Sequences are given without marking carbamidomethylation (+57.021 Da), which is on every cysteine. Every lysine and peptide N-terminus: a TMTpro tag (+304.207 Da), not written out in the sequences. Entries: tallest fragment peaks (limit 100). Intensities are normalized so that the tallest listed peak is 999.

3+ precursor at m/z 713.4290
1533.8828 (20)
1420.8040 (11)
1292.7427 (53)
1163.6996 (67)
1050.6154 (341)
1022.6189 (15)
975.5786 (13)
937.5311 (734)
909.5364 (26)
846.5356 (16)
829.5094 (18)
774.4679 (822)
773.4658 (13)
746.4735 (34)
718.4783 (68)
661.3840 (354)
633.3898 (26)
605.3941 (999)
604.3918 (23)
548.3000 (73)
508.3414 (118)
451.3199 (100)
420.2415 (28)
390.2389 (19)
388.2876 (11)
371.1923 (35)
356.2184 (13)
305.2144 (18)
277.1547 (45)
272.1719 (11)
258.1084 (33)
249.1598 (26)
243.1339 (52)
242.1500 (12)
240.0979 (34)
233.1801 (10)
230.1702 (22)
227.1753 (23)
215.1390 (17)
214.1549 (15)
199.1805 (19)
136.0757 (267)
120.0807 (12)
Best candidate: DQLIYLLEQLPGK
Probability: 0.99
Mods: only the fixed ones; Chemical formula: C87[13C]14H166N18[15N]4O27; Monoisotopic mass: 2137.2644 Da; Share of listed intensity explained: 98%; Source protein: Vacuolar protein sorting-associated protein 33B (Vps33b, Q63616); Organism: Rattus norvegicus; Order not fixed by the main ion series: none
Interpreted peaks: 605.3941: y3+; 774.4679: b4+; 937.5311: b5+; 661.3840: b3+; 1050.6154: b6+; 136.0757: Y immonium; 508.3414: y2+; 451.3199: y1+; 548.3000: b2+; 718.4783: y4+; 1163.6996: b7+; 1292.7427: b8+; 243.1339: int. LE; 277.1547: int. IY; 371.1923: int. LEQ; 240.0979: int. EQ-H2O; 746.4735: a4+; 258.1084: int. EQ; 420.2415: b1+; 633.3898: a3+; 249.1598: int. IY-CO; 909.5364: a5+; 227.1753: int. LI; 1533.8828: b10+; 199.1805: int. LI-CO; 390.2389: int. LIY; 829.5094: y5-NH3+; 305.2144: whole tag; 215.1390: int. LE-CO; 846.5356: y5+; 214.1549: int. QL-CO; 1022.6189: a6+; 356.2184: int. LLE; 975.5786: y6+; 242.1500: int. QL; 1420.8040: b9+

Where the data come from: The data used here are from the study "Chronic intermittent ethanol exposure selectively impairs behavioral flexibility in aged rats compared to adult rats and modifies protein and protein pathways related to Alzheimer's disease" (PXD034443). Sample from Rattus norvegicus. Sample details: material: hippocampus; time: young adult (8 weeks old at start); tmt mix: ethanol gavage and water gavage rats; fraction: 14. Digestion enzyme: trypsin. Instrument | Q Exactive HF.